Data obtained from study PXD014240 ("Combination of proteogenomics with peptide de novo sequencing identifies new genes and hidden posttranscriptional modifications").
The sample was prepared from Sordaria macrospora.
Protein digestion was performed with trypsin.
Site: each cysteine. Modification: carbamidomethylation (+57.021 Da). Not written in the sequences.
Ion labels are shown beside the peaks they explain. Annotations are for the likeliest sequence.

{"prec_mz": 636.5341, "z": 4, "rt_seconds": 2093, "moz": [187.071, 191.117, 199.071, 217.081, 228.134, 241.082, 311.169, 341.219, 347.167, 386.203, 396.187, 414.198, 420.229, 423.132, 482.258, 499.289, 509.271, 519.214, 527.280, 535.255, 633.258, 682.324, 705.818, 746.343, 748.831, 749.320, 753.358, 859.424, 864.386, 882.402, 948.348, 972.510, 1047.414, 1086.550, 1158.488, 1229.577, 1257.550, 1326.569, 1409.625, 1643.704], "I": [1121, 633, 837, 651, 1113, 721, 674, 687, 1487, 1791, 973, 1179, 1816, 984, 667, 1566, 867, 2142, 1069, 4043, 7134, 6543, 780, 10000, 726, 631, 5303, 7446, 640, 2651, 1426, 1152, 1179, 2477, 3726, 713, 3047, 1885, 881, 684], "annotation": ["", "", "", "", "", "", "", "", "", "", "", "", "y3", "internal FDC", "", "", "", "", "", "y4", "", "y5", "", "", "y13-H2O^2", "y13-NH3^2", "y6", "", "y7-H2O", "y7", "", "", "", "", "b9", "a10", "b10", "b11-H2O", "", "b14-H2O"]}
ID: LPHEHHYDEVSTSEEAFDCIK
Est. probability: 0.90
Runners-up: none
Mods: only the fixed ones
Precursor mass error: +0.1 ppm
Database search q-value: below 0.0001
From protein: Methylthioribose-1-phosphate isomerase (MRI1, A0A8S9A081)
Probably mixed in: GEGGLLLNGDGDR [z=2] - b2 187.07, y3 347.17, b5 414.20, y5 519.21, b6 527.28, y6 633.26, y7 746.34, y8 859.42, y9 972.51, y11 1086.55